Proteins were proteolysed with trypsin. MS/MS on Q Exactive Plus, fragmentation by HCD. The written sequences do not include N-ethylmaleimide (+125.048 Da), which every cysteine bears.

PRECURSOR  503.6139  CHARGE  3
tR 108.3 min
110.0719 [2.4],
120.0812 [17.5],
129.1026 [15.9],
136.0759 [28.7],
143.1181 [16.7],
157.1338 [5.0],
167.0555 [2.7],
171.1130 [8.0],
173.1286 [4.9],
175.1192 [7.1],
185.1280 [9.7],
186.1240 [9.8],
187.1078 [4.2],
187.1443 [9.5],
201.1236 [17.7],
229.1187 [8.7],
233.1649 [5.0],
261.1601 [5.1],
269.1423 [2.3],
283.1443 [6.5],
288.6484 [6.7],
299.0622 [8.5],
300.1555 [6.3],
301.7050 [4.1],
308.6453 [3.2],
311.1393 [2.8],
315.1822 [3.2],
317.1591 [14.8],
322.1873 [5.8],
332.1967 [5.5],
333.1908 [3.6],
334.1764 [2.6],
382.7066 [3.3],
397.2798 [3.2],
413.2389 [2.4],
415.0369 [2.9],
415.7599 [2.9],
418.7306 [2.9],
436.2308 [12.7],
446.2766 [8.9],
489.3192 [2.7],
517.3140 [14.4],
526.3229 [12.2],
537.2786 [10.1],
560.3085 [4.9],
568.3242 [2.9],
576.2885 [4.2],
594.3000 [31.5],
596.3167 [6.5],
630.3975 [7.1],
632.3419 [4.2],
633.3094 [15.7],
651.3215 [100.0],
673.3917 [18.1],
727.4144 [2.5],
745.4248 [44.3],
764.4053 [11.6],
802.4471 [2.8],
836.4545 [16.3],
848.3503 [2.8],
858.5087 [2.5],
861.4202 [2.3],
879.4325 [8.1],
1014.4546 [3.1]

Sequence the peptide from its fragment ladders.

The precursor has m/z 503.6139 and charge 3+, which gives a neutral mass of 1507.820 Da.

Beginning at water plus a proton (19.018), read the y ions from the C-terminus:
y1 175.1192: +156.1014 = R
y2 322.1873: +147.0681 = F
y3 436.2308: +114.0435 = N
y4 537.2786: +101.0478 = T
y5 594.3000: +57.0214 = G
y6 651.3215: +57.0215 = G
y7 764.4053: +113.0838 = L/I
y8 879.4325: +115.0272 = D
Interval from the last y ion to the full peptide (MH+): 629.39 = a gap that this step does not resolve

b series, read from the N-terminus, starting from a proton (1.007):
b2 186.1240: +185.1167 = a gap that may be G + K (this step gives no order)
b3 333.1908: +147.0668 = F
b4 446.2766: +113.0858 = L/I
b5 517.3140: +71.0374 = A
b6 630.3975: +113.0835 = L/I
b7 745.4248: +115.0273 = D
b8 858.5087: +113.0839 = L/I

Combined: (185.1167 Da)FLALDLGGTNFR. These steps give only the mass of each gap. Read L as L or I.

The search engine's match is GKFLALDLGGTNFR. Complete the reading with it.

185.1167: GK, 185.116 by calculation
The whole peptide comes to 1507.815 Da, against 1507.820 measured.

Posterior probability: 99%
Peak identities: y6 651.3215 | b7 745.4248 | y5 594.3000 | internal LD-28 201.1236 | imm. F 120.0812 | internal LG-28 143.1181 | y6-18 633.3094 | y6-18^2 317.1591 | b5 517.3140 | y3 436.2308 | y7 764.4053 | y4 537.2786 | b2 186.1240 | internal LA 185.1280 | b4 446.2766 | internal LD 229.1187 | y8 879.4325 | internal LG 171.1130 | y1 175.1192 | b6 630.3975 | y5-18^2 288.6484 | internal ALD 300.1555 | y2 322.1873 | internal FLA 332.1967 | internal FL 261.1601 | internal FL-28 233.1649 | internal LA-28 157.1338 | y5-18 576.2885 | b3 333.1908 | y7^2 382.7066 | b3-18 315.1822 | a5 489.3192 | b7-18 727.4144 | b8 858.5087 | internal LALD 413.2389 | y8-18 861.4202 | y4^2 269.1423